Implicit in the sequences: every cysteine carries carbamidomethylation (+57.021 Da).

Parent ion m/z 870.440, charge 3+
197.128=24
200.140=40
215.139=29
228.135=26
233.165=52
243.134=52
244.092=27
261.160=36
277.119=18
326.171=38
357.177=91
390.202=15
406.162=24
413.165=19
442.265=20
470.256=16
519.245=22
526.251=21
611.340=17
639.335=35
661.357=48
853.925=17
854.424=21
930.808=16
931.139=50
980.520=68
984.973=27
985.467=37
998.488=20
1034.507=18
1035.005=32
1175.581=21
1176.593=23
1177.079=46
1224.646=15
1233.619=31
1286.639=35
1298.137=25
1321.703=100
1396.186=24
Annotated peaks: 470.256 [y3], 1224.646 [y10], 1321.703 [y11], 661.357 [y11++], 980.520 [y17++], 261.160 [b2], 390.202 [b3], 519.245 [b4], 233.165 [a2], 406.162 [int. FEE], 413.165 [int. PEGE], 526.251 [int. PEGEI], 639.335 [int. PEGEIL]
Proposed sequence: IFEEMPEGEILPPGEKPVFHWK (fairly high)
Molecular formula: C124H181N27O33S
Backbone bonds with an ion: 7 of 21
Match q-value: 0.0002
Protein: Obscurin (PSYICH_LOCUS8494, A0A9P0GFX6)

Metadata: The sample under study is from Psylliodes chrysocephalus. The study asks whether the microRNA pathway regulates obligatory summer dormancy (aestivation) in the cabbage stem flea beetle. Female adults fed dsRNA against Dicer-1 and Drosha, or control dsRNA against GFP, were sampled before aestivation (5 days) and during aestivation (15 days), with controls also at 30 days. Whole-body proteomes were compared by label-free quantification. Conditions of this sample: material: whole body, adult females (pool of 4). The enzyme used for digestion was trypsin. Precursors were fragmented using HCD; instrument: Q Exactive.